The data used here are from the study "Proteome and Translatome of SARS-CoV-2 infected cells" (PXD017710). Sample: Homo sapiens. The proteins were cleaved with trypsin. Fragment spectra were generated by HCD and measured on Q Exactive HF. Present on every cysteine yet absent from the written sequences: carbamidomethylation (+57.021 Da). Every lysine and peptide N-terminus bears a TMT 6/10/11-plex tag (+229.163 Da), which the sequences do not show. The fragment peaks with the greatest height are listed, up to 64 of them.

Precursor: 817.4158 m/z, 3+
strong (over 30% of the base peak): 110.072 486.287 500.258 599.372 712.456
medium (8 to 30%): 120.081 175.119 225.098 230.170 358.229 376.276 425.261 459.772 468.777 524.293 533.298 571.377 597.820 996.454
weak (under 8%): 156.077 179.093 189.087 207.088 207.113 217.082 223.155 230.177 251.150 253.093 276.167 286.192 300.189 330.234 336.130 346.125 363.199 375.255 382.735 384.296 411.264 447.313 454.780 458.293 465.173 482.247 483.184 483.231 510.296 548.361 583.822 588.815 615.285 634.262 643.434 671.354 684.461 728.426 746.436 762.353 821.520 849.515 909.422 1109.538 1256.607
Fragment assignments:
- y1 +R, 175.119
- y2 +T, 276.167
- y3 +S, 363.199
- y4 +H, 500.258
- y5 +D, 615.285
- y6 +F, 762.353
- y7 +F, 909.422
- y8 +S, 996.454
- y9 +L, 1109.538
- y10 +F, 1256.607
- b1 +Q, 358.229
- b2 +Q, 486.287
- b3 +I, 599.372
- b4 +L, 712.456
- b5 +H, 849.515
- b5 2+, 425.261
- b6 2+ +S, 468.777
- b7 2+ +E, 533.298
- b8 2+ +E, 597.820
- b9 2+ +F, 671.354
- y4-H2O, 482.247
- y4-NH3, 483.231
- b6-H2O 2+, 459.772
- b7-H2O 2+, 524.293
- b8-H2O 2+, 588.815
- a1, 330.234
- a2, 458.293
- a3, 571.377
- a4, 684.461
- a5, 821.520
- internal ST, 189.087
- internal HS-H2O, 207.088
- internal SE, 217.082
- internal LH-CO, 223.155
- internal HS, 225.098
- internal LH, 251.150
- internal DH, 253.093
- internal SEE, 346.125
- internal HSEE, 483.184
- H immonium, 110.072
- F immonium, 120.081
- intact tag, 230.170
Likeliest peptide: QQILHSEEFLSFFDHSTR - 0.99
Mods: only the fixed ones; Precursor error: +1.1 ppm; Protein's organism: Homo sapiens; Observed mass: 2449.226 Da; Residues whose order the peaks leave open: none